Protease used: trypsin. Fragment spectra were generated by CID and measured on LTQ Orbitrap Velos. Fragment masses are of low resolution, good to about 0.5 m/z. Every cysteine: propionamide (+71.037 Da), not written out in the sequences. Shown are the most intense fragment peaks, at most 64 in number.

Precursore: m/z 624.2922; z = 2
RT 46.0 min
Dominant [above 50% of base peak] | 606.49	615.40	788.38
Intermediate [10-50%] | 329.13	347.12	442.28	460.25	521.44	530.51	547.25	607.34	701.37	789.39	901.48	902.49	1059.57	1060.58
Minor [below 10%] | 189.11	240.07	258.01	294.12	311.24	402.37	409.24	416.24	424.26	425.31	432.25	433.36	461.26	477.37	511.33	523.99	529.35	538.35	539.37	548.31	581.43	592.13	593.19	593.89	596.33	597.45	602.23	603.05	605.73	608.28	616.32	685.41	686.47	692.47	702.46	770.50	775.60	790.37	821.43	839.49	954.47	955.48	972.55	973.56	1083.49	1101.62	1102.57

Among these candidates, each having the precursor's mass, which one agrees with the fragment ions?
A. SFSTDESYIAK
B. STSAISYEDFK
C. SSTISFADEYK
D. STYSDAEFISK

The answer is B.

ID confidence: 0.99
Ion assignments: 189.11 (b2); 294.12 (y2); 329.13 (b4-H2O); 347.12 (b4); 409.24 (y3); 432.25 (a5); 442.28 (b5-H2O); 460.25 (b5); 461.26 (b5 isotope); 521.44 (y9-H2O++); 529.35 (b6-H2O); 530.51 (y9++); 538.35 (y4); 539.37 (y4 isotope); 547.25 (b6); 548.31 (b6 isotope); 615.40 (p-H2O++); 692.47 (b7-H2O); 701.37 (y5); 702.46 (y5 isotope); 788.38 (y6); 789.39 (y6 isotope); 821.43 (b8-H2O); 839.49 (b8); 901.48 (y7); 902.49 (y7 isotope); 972.55 (y8); 973.56 (y8 isotope); 1059.57 (y9); 1060.58 (y9 isotope); 1083.49 (b10-H2O); 1101.62 (b10); 1102.57 (b10 isotope)